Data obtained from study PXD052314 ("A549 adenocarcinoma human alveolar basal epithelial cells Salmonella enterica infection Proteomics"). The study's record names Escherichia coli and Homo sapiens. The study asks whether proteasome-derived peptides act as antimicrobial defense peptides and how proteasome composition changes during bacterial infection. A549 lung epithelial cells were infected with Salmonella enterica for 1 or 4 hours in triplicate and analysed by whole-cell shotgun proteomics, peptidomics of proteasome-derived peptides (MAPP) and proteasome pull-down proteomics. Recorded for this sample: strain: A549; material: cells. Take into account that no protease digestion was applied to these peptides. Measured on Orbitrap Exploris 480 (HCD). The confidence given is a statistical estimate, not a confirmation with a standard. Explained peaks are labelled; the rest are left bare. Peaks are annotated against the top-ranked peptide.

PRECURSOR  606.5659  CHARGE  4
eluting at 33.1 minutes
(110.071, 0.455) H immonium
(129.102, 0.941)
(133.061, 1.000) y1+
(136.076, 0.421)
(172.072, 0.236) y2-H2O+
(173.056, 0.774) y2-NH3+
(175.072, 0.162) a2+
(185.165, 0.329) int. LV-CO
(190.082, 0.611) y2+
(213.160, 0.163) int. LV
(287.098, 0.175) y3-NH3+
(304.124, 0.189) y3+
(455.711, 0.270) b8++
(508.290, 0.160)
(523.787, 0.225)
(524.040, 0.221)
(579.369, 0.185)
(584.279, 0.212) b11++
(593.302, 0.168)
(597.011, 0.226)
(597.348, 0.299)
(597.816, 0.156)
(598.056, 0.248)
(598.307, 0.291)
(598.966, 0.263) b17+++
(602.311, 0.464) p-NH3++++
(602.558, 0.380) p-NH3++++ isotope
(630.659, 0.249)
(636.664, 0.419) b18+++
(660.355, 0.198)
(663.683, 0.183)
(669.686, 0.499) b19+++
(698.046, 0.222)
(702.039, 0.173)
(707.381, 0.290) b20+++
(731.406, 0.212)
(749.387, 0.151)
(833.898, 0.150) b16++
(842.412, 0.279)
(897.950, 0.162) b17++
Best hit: DSTHGKFHGTVKAENGKLVINGN [0.90]
Formula: C104H167N33O34 | Theoretical neutral mass: 2422.2353 Da | Mass error: -0.3 ppm | Matched intensity: 58% | Bond coverage: 9 of 22 | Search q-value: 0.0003 | Neutral mass: 2422.234 Da